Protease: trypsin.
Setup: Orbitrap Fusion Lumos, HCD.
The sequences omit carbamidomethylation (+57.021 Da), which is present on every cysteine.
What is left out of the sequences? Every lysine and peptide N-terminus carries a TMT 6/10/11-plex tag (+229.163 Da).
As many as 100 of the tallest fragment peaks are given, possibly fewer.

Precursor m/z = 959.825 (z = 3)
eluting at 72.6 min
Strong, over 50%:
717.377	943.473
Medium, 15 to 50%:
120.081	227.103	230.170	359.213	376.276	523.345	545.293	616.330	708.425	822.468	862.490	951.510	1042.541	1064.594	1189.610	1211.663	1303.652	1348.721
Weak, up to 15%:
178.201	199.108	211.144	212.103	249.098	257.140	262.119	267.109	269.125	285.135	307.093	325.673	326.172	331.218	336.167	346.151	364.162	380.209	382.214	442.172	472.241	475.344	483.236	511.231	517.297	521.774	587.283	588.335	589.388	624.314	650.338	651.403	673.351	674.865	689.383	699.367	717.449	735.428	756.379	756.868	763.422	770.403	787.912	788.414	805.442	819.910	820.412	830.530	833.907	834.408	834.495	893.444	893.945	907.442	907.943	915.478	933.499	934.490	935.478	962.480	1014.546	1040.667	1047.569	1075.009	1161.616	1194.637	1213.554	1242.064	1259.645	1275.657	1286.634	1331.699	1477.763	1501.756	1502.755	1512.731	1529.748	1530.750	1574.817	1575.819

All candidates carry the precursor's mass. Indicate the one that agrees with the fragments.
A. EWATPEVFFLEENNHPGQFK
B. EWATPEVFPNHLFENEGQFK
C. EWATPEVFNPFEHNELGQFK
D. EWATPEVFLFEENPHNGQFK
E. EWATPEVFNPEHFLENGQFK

(E)
Totals of matched b and y ions: 12 for A, 13 for B, 17 for C, 13 for D and 24 for E.

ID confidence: 99%
Explained peaks: b4 (717.377) | b6 (943.473) | b7 (1042.541) | b3 (616.330) | y7 (1064.594) | y6 (951.510) | y8 (1211.663) | y5 (822.468) | tag ion (230.170) | y1 (376.276) | b9 (1303.652) | y2 (523.345) | y4 (708.425) | b1 (359.213) | b2 (545.293) | PE internal (227.103) | b8 (1189.610) | immonium F (120.081) | y9 (1348.721) | b4-H2O (699.367) | b11 13C (1530.750) | b11 (1529.748) | HF internal (285.135) | a4 (689.383) | a6 (915.478) | PEV internal (326.172) | HF-CO internal (257.140) | a7 (1014.546) | PEH internal (364.162) | y11 13C (1575.819) | y6-NH3 (934.490) | y11 (1574.817) | TP internal (199.108) | a1 (331.218) | y3 (651.403) | b12++ 13C (834.408) | y6-H2O (933.499) | y9++ (674.865) | a3 (588.335) | a2 (517.297) | y8-NH3 (1194.637) | y7-NH3 (1047.569) | y5-NH3 (805.442) | b13++ 13C (907.943) | FN internal (262.119) | b12++ (833.907) | b9-NH3 (1286.634) | PEHF internal (511.231) | a9 (1275.657) | b13++ (907.442) | EH internal (267.109) | PEVFN internal (587.283) | y11++ (787.912) | b11-NH3 (1512.731) | a8 (1161.616) | a11 13C (1502.755) | PEH-H2O internal (346.151) | a11 (1501.756) | EH-H2O internal (249.098) | y9-NH3 (1331.699) | PEHFL internal (624.314) | NP internal (212.103) | y10 (1477.763)